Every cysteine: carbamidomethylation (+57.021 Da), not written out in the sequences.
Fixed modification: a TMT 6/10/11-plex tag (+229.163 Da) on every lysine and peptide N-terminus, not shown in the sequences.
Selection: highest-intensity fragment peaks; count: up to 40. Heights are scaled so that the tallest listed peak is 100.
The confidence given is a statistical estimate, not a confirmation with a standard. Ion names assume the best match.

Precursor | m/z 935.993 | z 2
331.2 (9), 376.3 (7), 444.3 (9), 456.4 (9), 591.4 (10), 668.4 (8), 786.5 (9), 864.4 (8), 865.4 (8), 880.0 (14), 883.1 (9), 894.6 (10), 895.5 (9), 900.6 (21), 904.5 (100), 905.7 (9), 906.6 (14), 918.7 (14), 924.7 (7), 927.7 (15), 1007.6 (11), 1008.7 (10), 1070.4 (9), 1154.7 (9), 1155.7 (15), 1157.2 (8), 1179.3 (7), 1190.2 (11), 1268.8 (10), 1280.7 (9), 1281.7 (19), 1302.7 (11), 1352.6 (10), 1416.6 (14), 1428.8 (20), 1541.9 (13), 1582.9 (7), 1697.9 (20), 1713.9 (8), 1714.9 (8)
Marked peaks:
864.4  y7
1280.7  y11
331.2  b1 +T
444.3  b2 +L
591.4  b3 +F
894.6  b6 +SSE
1007.6  b7 +I
1154.7  b8 +F
Putative IDs:
1. TLFSSEIFINAEDR | 90%
Modifications: only the fixed ones
Formula: C81[13C]4H132N19[15N]O27
Monoisotopic mass: 1869.9675 Da
Cleavages seen: 6 of 13
Protein: Centrosome-associated protein ALMS1 (ALMS1, Q8TCU4)
Taxon: Homo sapiens
Residues whose order the peaks leave open: S4-E6, I9-R14

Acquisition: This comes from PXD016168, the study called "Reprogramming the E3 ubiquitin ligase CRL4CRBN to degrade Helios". The sample analysed here came from Homo sapiens. Conditions of this sample: run type: fraction series; strain: Jurkat; material: cells; health: T-cell acute lymphoblastic leukemia cell line; time: 4 hours; tmt channels: vehicle (DMSO) x3, ALV1 1 µM, ALV2 1 µM; fraction: 15. The proteins were cleaved with trypsin. Instrument and fragmentation method: Orbitrap Fusion Lumos, CID. Fragment tolerance: 0.5 m/z.